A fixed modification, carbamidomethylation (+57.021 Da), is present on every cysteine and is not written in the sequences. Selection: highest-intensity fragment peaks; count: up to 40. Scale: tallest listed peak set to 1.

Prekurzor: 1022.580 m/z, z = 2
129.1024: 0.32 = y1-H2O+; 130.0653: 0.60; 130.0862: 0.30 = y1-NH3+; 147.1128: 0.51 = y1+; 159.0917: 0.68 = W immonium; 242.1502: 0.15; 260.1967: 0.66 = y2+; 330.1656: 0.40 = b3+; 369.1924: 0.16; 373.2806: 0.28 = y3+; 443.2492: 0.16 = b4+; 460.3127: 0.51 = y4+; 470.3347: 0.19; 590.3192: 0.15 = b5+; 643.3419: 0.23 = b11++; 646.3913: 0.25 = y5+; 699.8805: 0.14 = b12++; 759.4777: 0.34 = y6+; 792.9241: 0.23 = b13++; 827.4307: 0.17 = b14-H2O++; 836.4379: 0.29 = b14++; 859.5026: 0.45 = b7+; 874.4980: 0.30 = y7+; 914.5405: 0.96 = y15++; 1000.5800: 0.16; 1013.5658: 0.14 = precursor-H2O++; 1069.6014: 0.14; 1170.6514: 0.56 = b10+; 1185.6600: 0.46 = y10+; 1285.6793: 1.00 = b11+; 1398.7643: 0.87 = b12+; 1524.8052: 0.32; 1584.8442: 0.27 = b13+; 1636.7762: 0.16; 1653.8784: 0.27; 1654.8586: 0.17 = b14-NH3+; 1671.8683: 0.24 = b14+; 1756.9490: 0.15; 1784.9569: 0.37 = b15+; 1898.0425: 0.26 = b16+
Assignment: TDILFLRPVDDIWSLLK (prob. 99%)
Modified residues: none; Elemental formula: C97H154N22O26; Cleavages seen: 12 of 16; Species: Homo sapiens; Order not shown by the fragments: T1-D2, L6-R7, P8-D10

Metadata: This one is from Homo sapiens. Fragmented using HCD.